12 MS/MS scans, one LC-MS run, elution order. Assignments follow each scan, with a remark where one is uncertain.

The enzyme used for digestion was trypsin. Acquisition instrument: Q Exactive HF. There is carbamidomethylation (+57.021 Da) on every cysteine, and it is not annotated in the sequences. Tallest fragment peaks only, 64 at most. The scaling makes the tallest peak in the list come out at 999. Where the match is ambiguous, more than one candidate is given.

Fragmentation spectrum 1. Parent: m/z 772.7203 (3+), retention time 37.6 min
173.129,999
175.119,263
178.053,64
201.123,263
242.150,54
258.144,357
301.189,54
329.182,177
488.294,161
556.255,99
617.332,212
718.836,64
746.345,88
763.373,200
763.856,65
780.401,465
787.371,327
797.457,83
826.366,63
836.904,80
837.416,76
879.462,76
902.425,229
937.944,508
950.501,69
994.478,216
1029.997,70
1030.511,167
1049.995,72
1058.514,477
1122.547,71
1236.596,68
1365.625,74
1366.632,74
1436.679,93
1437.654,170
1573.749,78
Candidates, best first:
* SLGALAMVH[+15.9949]AENGDAVFEGQKR (medium, 80%)
* SLGALAM[+15.9949]VHAENGDAVFEGQKR (very low, 10%)
Precursor neutral mass: 2315.139 Da
Ions assigned for the leading candidate: 175.119 is y1, 488.294 is y4, 617.332 is y5, 787.371 is y14^2+, 836.904 is y15^2+, 902.425 is y16^2+, 937.944 is y17^2+, 994.478 is y18^2+, 1029.997 is y19^2+, 1058.514 is y20^2+, 201.123 is b2, 258.144 is b3, 329.182 is b4, 1049.995 is y20-NH3^2+, 173.129 is a2, 301.189 is a4, 242.150 is int LGA

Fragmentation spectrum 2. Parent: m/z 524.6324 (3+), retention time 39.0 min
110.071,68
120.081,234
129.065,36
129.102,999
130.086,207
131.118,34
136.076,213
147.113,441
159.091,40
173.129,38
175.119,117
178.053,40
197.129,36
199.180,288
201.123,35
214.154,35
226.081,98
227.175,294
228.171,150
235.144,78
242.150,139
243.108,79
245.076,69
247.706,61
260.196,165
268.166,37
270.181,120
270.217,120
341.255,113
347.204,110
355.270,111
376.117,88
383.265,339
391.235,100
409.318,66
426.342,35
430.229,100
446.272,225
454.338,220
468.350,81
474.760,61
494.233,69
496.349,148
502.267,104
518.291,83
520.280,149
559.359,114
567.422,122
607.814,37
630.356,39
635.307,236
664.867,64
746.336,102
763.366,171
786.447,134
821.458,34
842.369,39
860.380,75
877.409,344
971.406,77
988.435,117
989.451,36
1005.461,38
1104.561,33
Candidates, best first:
* VKLLIQNQDEMLK (low, 50%)
* VKLLIQNQDEMIK (low, 50%)
Precursor neutral mass: 1570.875 Da
Ions assigned for the leading candidate: 147.113 is y1, 260.196 is y2, 391.235 is y3, 520.280 is y4, 635.307 is y5, 763.366 is y6, 877.409 is y7, 1005.461 is y8, 228.171 is b2, 341.255 is b3, 454.338 is b4, 567.422 is b5, 129.102 is y1-H2O, 130.086 is y1-NH3, 502.267 is y4-H2O, 746.336 is y6-NH3, 860.380 is y7-NH3, 988.435 is y8-NH3, 494.233 is y8-H2O^2+, 607.814 is y10-NH3^2+, 518.291 is b9-NH3^2+, 426.342 is a4, 786.447 is prec^2+, 355.270 is int KLL, 376.117 is int DEM, 468.350 is int KLLI

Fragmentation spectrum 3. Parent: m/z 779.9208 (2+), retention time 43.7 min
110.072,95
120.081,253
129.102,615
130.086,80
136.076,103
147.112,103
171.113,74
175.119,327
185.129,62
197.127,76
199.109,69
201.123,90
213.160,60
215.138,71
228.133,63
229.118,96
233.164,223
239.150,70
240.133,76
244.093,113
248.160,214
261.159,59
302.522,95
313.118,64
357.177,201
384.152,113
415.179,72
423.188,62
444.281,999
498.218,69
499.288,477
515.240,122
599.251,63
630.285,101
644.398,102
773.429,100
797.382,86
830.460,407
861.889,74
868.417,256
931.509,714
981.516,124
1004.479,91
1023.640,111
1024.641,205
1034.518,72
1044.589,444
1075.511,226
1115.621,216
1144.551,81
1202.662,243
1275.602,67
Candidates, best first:
* IDQSALTGESLPVTK (high, 99%)
Modified residues: none
Precursor neutral mass: 1557.827 Da
Ions assigned: 147.112 is y1, 248.160 is y2, 444.281 is y4, 644.398 is y6, 830.460 is y8, 931.509 is y9, 1044.589 is y10, 1115.621 is y11, 1202.662 is y12, 229.118 is b2, 357.177 is b3, 515.240 is b5, 129.102 is y1-H2O, 130.086 is y1-NH3, 498.218 is b5-NH3, 201.123 is a2, 185.129 is int AL, 197.127 is int PV, 215.138 is int LT, 244.093 is int DQ

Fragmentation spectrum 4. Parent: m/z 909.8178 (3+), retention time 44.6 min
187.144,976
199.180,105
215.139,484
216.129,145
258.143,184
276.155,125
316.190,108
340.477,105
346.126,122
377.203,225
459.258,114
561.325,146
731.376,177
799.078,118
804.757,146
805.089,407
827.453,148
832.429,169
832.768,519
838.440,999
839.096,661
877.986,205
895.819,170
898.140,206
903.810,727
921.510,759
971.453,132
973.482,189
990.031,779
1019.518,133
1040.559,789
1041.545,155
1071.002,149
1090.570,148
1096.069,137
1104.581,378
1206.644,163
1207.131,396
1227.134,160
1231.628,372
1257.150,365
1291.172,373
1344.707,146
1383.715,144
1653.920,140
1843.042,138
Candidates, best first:
* TITGFQTHSTPVLLAAGERAELATDK (fairly high, 90%)
Modified residues: none
Precursor neutral mass: 2726.432 Da
Ions assigned: 1231.628 is y12, 1344.707 is y13, 1653.920 is y16, 827.453 is y16^2+, 877.986 is y17^2+, 921.510 is y18^2+, 990.031 is y19^2+, 1040.559 is y20^2+, 1104.581 is y21^2+, 1206.644 is y23^2+, 804.757 is y23^3+, 1257.150 is y24^2+, 838.440 is y24^3+, 215.139 is b2, 316.190 is b3, 973.482 is b9, 1383.715 is b13, 1291.172 is b25^2+, 1096.069 is y21-NH3^2+, 731.376 is b7-H2O, 187.144 is a2, 903.810 is prec-H2O^3+, 805.089 is y23^3+ 13C

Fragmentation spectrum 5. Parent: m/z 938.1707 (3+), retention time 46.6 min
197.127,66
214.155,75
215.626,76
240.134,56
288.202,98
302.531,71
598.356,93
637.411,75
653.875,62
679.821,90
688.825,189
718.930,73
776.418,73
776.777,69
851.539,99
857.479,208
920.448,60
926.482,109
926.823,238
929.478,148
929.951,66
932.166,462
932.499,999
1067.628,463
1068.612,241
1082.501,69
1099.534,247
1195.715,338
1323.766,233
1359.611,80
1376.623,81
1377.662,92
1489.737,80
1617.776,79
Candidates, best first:
* QLEDGRTLADYNIQKESTLHLVLR (low, 45%)
* QLEDGRTLADYNIQKESTLHLVIR (low, 45%)
Precursor neutral mass: 2811.490 Da
Ions assigned for the leading candidate: 288.202 is y2, 637.411 is y5, 851.539 is y7, 1067.628 is y9, 1195.715 is y10, 598.356 is y10^2+, 1323.766 is y11, 718.930 is y12^2+, 857.479 is y14^2+, 1099.534 is b10, 1376.623 is b12, 688.825 is b12^2+, 1489.737 is b13, 1617.776 is b14, 653.875 is y11-NH3^2+, 1082.501 is b10-NH3, 1359.611 is b12-NH3, 679.821 is b12-H2O^2+, 214.155 is a2, 932.166 is prec-H2O^3+, 932.499 is prec-NH3^3+

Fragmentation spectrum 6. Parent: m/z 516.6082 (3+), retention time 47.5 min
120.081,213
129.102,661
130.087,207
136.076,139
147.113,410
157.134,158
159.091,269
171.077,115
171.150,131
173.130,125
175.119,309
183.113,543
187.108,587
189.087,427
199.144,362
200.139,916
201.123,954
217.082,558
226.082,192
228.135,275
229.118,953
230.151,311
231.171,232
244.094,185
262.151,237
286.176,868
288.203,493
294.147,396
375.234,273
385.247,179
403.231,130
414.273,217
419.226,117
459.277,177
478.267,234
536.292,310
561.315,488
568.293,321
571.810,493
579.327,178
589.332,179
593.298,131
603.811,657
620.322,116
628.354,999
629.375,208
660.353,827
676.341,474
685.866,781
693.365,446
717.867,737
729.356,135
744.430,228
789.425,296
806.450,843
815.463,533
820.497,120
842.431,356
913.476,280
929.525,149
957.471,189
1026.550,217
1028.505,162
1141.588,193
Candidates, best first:
* LDLAGRDLTDALM[+15.9949]K (fairly high, 95%)
Modified residues: oxidation on M13
Precursor neutral mass: 1546.803 Da
Ions assigned: 147.113 is y1, 294.147 is y2, 478.267 is y4, 593.298 is y5, 568.293 is y10^2+, 603.811 is y11^2+, 660.353 is y12^2+, 717.867 is y13^2+, 229.118 is b2, 1141.588 is b11, 129.102 is y1-H2O, 130.087 is y1-NH3, 230.151 is y2-CH4SO, 414.273 is y4-CH4SO, 789.425 is y7-H2O, 536.292 is y10-CH4SO^2+, 571.810 is y11-CH4SO^2+, 628.354 is y12-CH4SO^2+, 685.866 is y13-CH4SO^2+, 419.226 is b8-NH3^2+, 201.123 is a2

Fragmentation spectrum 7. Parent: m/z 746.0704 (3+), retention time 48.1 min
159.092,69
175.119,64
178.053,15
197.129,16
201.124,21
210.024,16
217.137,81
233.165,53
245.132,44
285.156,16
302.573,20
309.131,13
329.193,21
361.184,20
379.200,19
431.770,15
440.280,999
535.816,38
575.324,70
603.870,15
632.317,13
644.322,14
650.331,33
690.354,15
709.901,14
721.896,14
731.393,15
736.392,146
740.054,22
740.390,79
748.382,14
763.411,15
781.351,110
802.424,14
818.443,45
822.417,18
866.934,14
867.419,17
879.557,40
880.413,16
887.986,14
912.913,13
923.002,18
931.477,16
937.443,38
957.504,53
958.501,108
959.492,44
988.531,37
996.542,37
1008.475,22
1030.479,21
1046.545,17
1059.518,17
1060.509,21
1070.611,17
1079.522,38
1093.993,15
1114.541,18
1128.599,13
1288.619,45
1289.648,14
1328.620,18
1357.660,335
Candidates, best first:
* MIMATNRPDVLDPALLRPGR (medium, 80%)
* none of these (very low, 20%)
Precursor neutral mass: 2235.189 Da
Ions assigned: 175.119 is y1, 329.193 is y3, 879.557 is y8, 440.280 is y8^2+, 603.870 is y11^2+, 996.542 is y18^2+, 245.132 is b2, 1030.479 is b9, 1357.660 is b12, 431.770 is y8-NH3^2+, 217.137 is a2, 740.390 is prec-NH3^3+

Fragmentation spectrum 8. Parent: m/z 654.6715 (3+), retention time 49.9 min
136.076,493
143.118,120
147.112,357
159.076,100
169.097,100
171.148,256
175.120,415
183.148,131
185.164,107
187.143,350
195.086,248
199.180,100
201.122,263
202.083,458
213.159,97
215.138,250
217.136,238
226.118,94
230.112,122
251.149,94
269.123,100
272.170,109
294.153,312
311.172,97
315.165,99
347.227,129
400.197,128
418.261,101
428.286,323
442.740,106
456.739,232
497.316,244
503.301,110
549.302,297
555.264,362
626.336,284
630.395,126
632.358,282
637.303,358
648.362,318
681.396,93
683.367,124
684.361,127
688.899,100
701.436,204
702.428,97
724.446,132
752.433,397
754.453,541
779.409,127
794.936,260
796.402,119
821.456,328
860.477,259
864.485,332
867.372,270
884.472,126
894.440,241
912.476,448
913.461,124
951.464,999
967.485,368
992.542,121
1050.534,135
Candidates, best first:
* LNRLPSACVGDMVMATVK (high, 99%)
Modified residues: only the fixed ones
Precursor neutral mass: 1960.993 Da
Ions assigned: 147.112 is y1, 347.227 is y3, 418.261 is y4, 549.302 is y5, 648.362 is y6, 779.409 is y7, 894.440 is y8, 951.464 is y9, 1050.534 is y10, 497.316 is b4, 681.396 is b6, 752.433 is b7, 912.476 is b8, 456.739 is b8^2+, 201.122 is y4-NH3^2+, 724.446 is a7, 884.472 is a8

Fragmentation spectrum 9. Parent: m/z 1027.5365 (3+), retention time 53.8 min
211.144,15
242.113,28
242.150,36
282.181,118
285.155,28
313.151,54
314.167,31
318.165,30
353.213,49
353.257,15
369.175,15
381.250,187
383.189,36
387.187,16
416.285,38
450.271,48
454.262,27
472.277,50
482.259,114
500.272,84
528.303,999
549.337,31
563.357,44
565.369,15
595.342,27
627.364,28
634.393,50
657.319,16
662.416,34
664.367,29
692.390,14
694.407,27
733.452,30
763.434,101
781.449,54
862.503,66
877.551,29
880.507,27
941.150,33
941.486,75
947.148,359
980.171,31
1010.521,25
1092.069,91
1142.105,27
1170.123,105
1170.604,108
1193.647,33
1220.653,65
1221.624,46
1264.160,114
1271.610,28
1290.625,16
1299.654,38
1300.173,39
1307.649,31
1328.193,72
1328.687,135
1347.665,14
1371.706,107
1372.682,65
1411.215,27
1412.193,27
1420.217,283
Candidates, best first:
* AAVPSGASTGVYEALELRDGGSDYLGKGVLK (fairly high, 90%)
Modified residues: none
Precursor neutral mass: 3079.588 Da
Ions assigned: 416.285 is y4, 877.551 is y8, 1193.647 is y12, 1010.521 is y19^2+, 1092.069 is y20^2+, 1170.123 is y22^2+, 1220.653 is y23^2+, 1264.160 is y24^2+, 1299.654 is y25^2+, 1328.193 is y26^2+, 1371.706 is y27^2+, 1420.217 is y28^2+, 242.150 is b3, 1411.215 is b29^2+, 242.113 is int PSG, 313.151 is int PSGA, 1328.687 is y26^2+ 13C

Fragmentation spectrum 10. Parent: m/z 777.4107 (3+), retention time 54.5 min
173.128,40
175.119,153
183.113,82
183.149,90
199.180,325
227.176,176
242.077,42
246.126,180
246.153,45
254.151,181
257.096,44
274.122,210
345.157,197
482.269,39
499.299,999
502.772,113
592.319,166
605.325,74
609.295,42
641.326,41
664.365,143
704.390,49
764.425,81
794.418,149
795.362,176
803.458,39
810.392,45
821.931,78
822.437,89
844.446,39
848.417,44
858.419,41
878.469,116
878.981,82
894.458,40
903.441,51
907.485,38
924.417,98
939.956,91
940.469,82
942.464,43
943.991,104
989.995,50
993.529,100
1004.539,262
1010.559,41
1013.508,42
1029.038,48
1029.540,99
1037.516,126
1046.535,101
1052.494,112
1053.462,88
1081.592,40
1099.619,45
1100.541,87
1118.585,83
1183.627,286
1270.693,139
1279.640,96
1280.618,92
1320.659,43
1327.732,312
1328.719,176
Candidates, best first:
* LIGDAAKNQVAMNPINTVFDAK (fairly high, 90%)
Modified residues: none
Precursor neutral mass: 2329.210 Da
Ions assigned: 907.485 is y8, 1004.539 is y9, 502.772 is y9^2+, 1118.585 is y10, 1320.659 is y12, 227.176 is b2, 1010.559 is b10, 1081.592 is b11, 1100.541 is y21-NH3^2+, 894.458 is b9-NH3, 993.529 is b10-NH3, 199.180 is a2

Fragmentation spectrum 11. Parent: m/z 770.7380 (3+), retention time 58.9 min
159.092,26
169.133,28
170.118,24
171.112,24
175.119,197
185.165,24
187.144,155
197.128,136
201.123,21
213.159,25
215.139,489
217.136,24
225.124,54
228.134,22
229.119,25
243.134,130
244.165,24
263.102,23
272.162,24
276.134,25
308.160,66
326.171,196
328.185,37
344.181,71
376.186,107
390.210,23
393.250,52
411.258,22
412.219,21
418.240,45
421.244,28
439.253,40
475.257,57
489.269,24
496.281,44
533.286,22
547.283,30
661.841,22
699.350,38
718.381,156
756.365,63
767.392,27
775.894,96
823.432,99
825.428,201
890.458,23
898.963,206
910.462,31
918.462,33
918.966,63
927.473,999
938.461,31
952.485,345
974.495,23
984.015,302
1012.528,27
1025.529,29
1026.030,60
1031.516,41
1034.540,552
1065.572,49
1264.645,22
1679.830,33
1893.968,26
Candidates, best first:
* EITLGFVDLLRDDYIEKDR (high, 99%)
Modified residues: none
Precursor neutral mass: 2309.192 Da
Ions assigned: 175.119 is y1, 418.240 is y3, 547.283 is y4, 823.432 is y6, 412.219 is y6^2+, 938.461 is y7, 661.841 is y10^2+, 718.381 is y11^2+, 775.894 is y12^2+, 825.428 is y13^2+, 898.963 is y14^2+, 927.473 is y15^2+, 984.015 is y16^2+, 1034.540 is y17^2+, 243.134 is b2, 344.181 is b3, 918.462 is y15-H2O^2+, 918.966 is y15-NH3^2+, 1025.529 is y17-H2O^2+, 1026.030 is y17-NH3^2+, 225.124 is b2-H2O, 326.171 is b3-H2O, 439.253 is b4-H2O, 496.281 is b5-H2O, 215.139 is a2, 171.112 is int LG, 201.123 is int DL-CO, 229.119 is int DL, 272.162 is int TLG, 328.185 is int VDL, 475.257 is int FVDL

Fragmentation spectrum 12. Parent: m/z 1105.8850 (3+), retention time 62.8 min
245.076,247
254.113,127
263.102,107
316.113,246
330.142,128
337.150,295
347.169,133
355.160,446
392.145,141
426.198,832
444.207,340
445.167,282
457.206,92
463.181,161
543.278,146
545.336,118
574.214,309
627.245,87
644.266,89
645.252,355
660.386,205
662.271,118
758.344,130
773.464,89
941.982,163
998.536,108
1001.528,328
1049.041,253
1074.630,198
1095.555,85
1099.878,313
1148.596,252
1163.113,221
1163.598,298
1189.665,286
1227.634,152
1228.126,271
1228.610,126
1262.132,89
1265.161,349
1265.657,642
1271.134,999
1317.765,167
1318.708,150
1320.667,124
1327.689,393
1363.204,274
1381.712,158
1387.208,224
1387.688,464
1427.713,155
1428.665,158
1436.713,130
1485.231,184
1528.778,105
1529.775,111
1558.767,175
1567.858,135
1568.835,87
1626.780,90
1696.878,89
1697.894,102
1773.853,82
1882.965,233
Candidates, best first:
* QAFDEAISELDTLGEESYKDSTLIMQLLR (high, 99%)
Modified residues: none
Precursor neutral mass: 3314.633 Da
Ions assigned: 660.386 is y5, 773.464 is y6, 1074.630 is y9, 1189.665 is y10, 1317.765 is y11, 1567.858 is y13, 1696.878 is y14, 1882.965 is y16, 941.982 is y16^2+, 998.536 is y17^2+, 1049.041 is y18^2+, 1163.113 is y20^2+, 1227.634 is y21^2+, 1271.134 is y22^2+, 1327.689 is y23^2+, 1363.204 is y24^2+, 1427.713 is y25^2+, 1485.231 is y26^2+, 1558.767 is y27^2+, 347.169 is b3, 662.271 is b6, 1262.132 is y22-H2O^2+, 330.142 is b3-NH3, 445.167 is b4-NH3, 574.214 is b5-NH3, 644.266 is b6-H2O, 645.252 is b6-NH3, 758.344 is b7-NH3, 1099.878 is prec-H2O^3+, 245.076 is int DE, 263.102 is int FD, 316.113 is int DEA, 392.145 is int FDE, 463.181 is int AFDE, 1228.126 is y21^2+ 13C, 1697.894 is y14 13C